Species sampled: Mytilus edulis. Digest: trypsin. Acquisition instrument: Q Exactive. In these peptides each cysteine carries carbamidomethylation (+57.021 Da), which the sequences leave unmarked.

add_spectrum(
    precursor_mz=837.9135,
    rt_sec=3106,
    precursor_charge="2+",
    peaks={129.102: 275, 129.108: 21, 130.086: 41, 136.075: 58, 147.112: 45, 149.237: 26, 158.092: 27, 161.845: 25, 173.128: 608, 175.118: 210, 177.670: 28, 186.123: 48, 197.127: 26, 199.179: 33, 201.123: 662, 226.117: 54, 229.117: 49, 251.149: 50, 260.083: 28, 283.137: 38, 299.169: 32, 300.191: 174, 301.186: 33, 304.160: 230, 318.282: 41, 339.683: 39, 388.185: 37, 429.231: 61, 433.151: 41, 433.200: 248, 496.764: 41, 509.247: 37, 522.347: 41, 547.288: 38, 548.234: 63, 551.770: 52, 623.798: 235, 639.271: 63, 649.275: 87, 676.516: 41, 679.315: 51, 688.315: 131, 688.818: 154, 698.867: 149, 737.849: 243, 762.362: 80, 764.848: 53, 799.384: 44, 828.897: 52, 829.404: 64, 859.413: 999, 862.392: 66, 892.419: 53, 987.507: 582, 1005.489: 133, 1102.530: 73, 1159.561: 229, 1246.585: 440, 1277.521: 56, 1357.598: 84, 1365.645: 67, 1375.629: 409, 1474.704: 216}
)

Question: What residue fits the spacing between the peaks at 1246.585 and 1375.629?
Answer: The gap equals 129.044 and corresponds to glutamate (E), which has a residue mass of 129.043.

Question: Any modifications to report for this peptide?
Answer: None.

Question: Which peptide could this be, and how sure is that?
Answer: SIVESGDKPLTDEER (confidence 99%)

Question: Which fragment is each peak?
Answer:
y1-NH3 158.092
a2 173.128
y1 175.118
b2 201.123
internal-VE 229.117
b3 300.191
y2 304.160
b4 429.231
y3 433.200
y4 548.234
y9++ 551.770
y11++ 623.798
y5 649.275
y12-H2O++ 679.315
b7 688.315
y13++ 737.849
y6 762.362
b8-NH3 799.384
precursor-H2O++ 828.897
precursor-NH3++ 829.404
y7 859.413
y8 987.507
y9 1102.530
y10 1159.561
y11 1246.585
y12 1375.629
y13 1474.704

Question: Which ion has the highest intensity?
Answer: The peak at m/z 859.413 is the ion y7, which here means the last 7 residues (PLTDEER), charge 1+.

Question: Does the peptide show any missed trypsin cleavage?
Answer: The peptide contains none.